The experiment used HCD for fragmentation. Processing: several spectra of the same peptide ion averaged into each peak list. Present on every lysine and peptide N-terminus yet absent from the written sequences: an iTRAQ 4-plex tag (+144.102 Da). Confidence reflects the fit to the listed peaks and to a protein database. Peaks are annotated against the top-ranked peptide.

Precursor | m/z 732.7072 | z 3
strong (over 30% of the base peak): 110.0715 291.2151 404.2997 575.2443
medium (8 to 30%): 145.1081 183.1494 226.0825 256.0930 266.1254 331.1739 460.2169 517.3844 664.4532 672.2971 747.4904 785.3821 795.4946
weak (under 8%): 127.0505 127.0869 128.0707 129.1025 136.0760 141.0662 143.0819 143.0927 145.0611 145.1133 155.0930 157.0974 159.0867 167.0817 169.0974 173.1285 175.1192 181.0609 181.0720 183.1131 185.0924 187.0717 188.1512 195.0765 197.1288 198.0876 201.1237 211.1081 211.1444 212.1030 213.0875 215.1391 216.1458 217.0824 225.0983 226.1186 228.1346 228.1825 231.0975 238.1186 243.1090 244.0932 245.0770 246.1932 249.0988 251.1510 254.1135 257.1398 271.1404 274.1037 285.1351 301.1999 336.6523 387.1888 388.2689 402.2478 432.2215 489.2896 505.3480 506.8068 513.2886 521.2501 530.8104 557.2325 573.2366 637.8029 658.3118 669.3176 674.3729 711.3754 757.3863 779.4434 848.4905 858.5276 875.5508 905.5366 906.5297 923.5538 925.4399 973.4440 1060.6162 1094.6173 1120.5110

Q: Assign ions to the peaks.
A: [(110.0715, "immonium H"), (145.1081, "cleaved tag"), (183.1494, "int(PI-CO)"), (185.0924, "int(DP-CO)"), (188.1512, "a1"), (211.1444, "int(PI)"), (213.0875, "int(DP)"), (216.1458, "b1"), (217.0824, "int(DE-CO)"), (245.0770, "int(DE)"), (257.1398, "int(FH-CO)"), (266.1254, "int(HQ)"), (285.1351, "int(FH)"), (291.2151, "y1"), (331.1739, "b2"), (404.2997, "y2"), (432.2215, "a3"), (460.2169, "b3"), (517.3844, "y3"), (530.8104, "y7++"), (557.2325, "b4-H2O"), (575.2443, "b4"), (664.4532, "y4"), (672.2971, "b5"), (711.3754, "prec-CH4SO+++"), (757.3863, "a6"), (785.3821, "b6"), (795.4946, "y5"), (906.5297, "y6-NH3"), (923.5538, "y6"), (925.4399, "b8-CH4SO"), (1060.6162, "y7")]

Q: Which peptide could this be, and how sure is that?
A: ADEDPIM[+15.9949]GFHQMFLLK (99%)

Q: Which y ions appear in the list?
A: y1, y2, y3, y4, y5, y6 and y7.

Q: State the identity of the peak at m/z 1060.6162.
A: The peak at m/z 1060.6162 is assigned to y7, which represents the last 7 residues (HQMFLLK), charge 1+.

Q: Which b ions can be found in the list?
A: b1, b2, b3, b4, b5 and b6.